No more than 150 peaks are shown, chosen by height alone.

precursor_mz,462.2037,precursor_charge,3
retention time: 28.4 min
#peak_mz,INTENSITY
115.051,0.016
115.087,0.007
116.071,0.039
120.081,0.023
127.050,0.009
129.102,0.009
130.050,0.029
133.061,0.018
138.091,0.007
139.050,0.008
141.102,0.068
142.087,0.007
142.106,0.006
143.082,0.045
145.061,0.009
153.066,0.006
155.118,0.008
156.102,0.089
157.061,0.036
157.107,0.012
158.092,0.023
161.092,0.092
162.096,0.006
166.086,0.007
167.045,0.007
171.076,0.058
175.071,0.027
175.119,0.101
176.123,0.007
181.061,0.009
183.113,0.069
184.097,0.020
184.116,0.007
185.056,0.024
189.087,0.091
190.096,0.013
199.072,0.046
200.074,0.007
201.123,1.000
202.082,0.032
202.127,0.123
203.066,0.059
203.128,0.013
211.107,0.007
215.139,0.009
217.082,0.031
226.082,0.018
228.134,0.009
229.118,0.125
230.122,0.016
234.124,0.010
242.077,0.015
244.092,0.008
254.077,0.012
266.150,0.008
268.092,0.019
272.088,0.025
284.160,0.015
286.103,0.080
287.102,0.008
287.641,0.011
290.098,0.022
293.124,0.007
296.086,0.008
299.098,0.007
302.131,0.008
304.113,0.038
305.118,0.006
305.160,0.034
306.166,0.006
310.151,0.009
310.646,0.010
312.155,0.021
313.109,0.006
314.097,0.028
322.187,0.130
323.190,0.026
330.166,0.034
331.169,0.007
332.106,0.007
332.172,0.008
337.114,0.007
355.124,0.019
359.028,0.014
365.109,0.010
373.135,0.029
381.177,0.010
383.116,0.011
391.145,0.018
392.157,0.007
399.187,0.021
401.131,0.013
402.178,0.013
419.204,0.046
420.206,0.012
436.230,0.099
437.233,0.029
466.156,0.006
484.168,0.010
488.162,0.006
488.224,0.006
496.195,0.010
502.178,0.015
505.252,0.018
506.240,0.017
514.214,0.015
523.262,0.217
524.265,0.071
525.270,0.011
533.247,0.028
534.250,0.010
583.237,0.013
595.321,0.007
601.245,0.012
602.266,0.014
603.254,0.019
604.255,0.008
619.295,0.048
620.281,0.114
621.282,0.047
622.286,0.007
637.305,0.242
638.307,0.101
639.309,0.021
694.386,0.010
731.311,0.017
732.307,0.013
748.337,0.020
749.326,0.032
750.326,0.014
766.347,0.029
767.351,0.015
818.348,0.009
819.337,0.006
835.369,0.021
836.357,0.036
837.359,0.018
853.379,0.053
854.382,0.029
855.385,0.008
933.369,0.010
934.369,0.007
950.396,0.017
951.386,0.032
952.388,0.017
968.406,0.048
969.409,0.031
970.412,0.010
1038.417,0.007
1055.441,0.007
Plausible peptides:
1. DITSDSENSNFR (99%)
PTMs: none; Molecular formula: C55H85N17O25; Precursor error: -0.7 ppm; Protein match: Tumor necrosis factor receptor superfamily member 6 (FAS, P25445); Residues: 317-328; Observed mass: 1383.589 Da
Matched peaks:
immonium F 120.081
y1-H2O 157.107
y1-NH3 158.092
internal TS-CO 161.092
internal TS-CO isotope 162.096
internal TS-H2O 171.076
internal SD-CO 175.071
y1 175.119
y1 isotope 176.123
internal SD-H2O 185.056
internal TS 189.087
internal SE-H2O 199.072
internal SE-H2O isotope 200.074
a2 201.123
internal NS 202.082
a2 isotope 202.127
internal SD 203.066
a2 2nd isotope 203.128
b2-H2O 211.107
internal IT 215.139
internal SE 217.082
internal EN-H2O 226.082
b2 229.118
b2 isotope 230.122
internal EN 244.092
internal SDS-H2O 272.088
internal TSD-H2O 286.103
internal SDS 290.098
internal TSD 304.113
internal TSD isotope 305.118
y2-NH3 305.160
y2-NH3 isotope 306.166
y5-H2O++ 310.151
y5-NH3++ 310.646
b3-H2O 312.155
internal DSE-H2O 314.097
y2 322.187
y2 isotope 323.190
b3 330.166
b3 isotope 331.169
internal DSE 332.106
internal TSDS 391.145
b4-H2O 399.187
y3-NH3 419.204
y3-NH3 isotope 420.206
y3 436.230
y3 isotope 437.233
y4-H2O 505.252
y4-NH3 506.240
b5-H2O 514.214
y4 523.262
y4 isotope 524.265
y4 2nd isotope 525.270
b6-H2O 601.245
y5-H2O 619.295
y5-NH3 620.281
y5-NH3 isotope 621.282
y5-NH3 2nd isotope 622.286
y5 637.305
y5 isotope 638.307
y5 2nd isotope 639.309
y6-H2O 748.337
y6-NH3 749.326
y6-NH3 isotope 750.326
y6 766.347
y6 isotope 767.351
y7-H2O 835.369
y7-NH3 836.357
y7-NH3 isotope 837.359
y7 853.379
y7 isotope 854.382
y7 2nd isotope 855.385
y8-H2O 950.396
y8-NH3 951.386
y8-NH3 isotope 952.388
y8 968.406
y8 isotope 969.409
y8 2nd isotope 970.412
y9-NH3 1038.417
y9 1055.441

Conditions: Biological source: Homo sapiens. Enzyme: trypsin. MS2 fragmentation method: HCD.